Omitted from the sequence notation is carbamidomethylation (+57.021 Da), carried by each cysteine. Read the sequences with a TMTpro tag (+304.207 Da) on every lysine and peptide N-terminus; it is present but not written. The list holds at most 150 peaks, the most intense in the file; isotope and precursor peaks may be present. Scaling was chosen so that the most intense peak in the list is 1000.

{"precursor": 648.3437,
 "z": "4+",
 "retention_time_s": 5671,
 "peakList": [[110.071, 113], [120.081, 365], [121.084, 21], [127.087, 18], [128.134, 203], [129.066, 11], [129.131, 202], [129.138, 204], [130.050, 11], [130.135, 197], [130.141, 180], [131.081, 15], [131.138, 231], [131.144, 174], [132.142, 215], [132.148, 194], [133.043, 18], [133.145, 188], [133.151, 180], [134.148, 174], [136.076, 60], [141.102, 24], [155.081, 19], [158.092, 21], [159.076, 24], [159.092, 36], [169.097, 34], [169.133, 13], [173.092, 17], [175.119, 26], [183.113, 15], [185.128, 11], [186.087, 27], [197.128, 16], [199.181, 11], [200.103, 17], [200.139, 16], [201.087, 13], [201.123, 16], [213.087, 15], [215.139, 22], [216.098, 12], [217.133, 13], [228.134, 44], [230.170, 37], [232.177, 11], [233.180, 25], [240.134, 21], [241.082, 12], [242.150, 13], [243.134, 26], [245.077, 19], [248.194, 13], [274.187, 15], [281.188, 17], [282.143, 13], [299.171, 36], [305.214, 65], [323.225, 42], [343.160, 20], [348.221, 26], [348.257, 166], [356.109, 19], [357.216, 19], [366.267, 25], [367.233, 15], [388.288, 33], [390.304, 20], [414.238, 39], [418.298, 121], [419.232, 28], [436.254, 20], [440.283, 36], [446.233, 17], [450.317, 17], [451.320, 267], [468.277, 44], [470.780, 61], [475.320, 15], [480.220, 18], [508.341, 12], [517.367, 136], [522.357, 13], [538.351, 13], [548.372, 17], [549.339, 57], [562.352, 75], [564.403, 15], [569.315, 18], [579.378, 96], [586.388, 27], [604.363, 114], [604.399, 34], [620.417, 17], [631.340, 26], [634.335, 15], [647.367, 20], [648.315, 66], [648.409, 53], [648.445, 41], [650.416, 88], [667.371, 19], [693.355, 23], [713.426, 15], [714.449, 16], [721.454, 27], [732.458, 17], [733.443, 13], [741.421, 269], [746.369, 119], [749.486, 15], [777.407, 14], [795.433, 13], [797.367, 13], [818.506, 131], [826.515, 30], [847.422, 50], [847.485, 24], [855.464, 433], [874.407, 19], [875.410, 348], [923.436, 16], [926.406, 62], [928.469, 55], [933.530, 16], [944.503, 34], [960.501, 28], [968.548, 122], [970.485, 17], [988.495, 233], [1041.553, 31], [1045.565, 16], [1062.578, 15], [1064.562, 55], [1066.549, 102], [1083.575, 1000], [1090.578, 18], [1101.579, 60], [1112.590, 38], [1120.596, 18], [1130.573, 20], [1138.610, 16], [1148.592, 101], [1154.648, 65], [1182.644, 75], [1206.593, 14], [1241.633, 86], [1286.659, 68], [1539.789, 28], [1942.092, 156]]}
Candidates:
1. YYDEIINALEEDPAAQK (99%)
Mods: only the fixed ones | Elemental formula: C104[13C]14H182N22[15N]4O38 | Error: -0.1 ppm | Matched intensity: 52% | Backbone bonds with an ion: 14 of 16 | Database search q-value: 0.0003 | Species: Rattus norvegicus | Neutral mass: 2589.346 Da | Residues the ladder does not order: N7-A8, L9-E10
Matched peaks:
m/z 128.134: reporter
m/z 129.131: reporter
m/z 129.138: reporter
m/z 130.135: reporter
m/z 130.141: reporter
m/z 131.138: reporter
m/z 131.144: reporter
m/z 132.142: reporter
m/z 132.148: reporter
m/z 133.145: reporter
m/z 133.151: reporter
m/z 134.148: reporter
m/z 136.076: immonium Y
m/z 240.134: PAA internal
m/z 299.171: INA internal
m/z 305.214: cleaved tag
m/z 440.283: a(1)
m/z 451.320: y(1)
m/z 468.277: b(1)
m/z 562.352: y(2)-NH3
m/z 579.378: y(2)
m/z 631.340: b(2)
m/z 650.416: y(3)
m/z 721.454: y(4)
m/z 746.369: b(3)
m/z 818.506: y(5)
m/z 875.410: b(4)
m/z 933.530: y(6)
m/z 960.501: a(5)
m/z 970.485: b(5)-H2O
m/z 988.495: b(5)
m/z 1062.578: y(7)
m/z 1083.575: b(6)-H2O
m/z 1101.579: b(6)
m/z 1286.659: b(8)

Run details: Sample origin: Rattus norvegicus. Sample conditions: material: hippocampus; time: aged (70 weeks old at start); tmt mix: ethanol gavage and water gavage rats; fraction: 17. The peptides result from digestion with trypsin. The spectra were recorded on Q Exactive HF.